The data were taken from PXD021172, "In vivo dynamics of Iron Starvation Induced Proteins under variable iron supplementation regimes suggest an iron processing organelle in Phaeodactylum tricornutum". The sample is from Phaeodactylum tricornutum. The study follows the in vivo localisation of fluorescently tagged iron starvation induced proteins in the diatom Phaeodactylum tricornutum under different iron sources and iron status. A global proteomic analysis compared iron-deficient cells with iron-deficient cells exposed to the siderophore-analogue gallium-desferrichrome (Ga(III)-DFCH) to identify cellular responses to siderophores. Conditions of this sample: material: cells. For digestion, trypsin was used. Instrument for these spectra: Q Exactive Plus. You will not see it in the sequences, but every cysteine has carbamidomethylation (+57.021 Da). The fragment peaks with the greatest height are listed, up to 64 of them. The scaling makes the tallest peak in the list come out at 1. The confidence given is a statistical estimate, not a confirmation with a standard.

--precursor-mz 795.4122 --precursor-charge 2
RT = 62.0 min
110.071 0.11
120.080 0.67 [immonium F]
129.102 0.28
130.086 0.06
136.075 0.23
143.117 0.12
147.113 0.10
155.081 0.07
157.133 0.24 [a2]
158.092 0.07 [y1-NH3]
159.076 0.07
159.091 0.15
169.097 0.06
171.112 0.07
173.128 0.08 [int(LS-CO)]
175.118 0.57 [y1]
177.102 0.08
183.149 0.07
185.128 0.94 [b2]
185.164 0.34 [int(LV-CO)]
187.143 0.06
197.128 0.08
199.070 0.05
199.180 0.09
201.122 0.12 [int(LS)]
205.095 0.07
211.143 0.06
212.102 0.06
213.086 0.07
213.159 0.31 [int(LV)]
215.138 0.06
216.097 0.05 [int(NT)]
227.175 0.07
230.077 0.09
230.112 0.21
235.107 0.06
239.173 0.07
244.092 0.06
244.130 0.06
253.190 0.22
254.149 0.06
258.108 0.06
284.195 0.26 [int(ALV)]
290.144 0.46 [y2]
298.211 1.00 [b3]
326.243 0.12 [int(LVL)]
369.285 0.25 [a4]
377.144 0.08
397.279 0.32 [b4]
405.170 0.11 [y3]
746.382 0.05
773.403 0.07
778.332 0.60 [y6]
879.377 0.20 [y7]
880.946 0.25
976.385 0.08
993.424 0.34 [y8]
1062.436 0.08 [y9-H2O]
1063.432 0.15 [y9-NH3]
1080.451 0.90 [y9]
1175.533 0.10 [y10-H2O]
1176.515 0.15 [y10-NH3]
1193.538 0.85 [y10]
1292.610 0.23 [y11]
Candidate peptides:
  LALVLSNTPFEDDR	0.99
Formula: C70H112N18O24 | Error: +0.1 ppm | Matched intensity: 73% | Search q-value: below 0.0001 | Protein match: Glutathione S-transferase (PTTT1_LOCUS40471, A0A8J9XAF6) | Protein positions: 23-36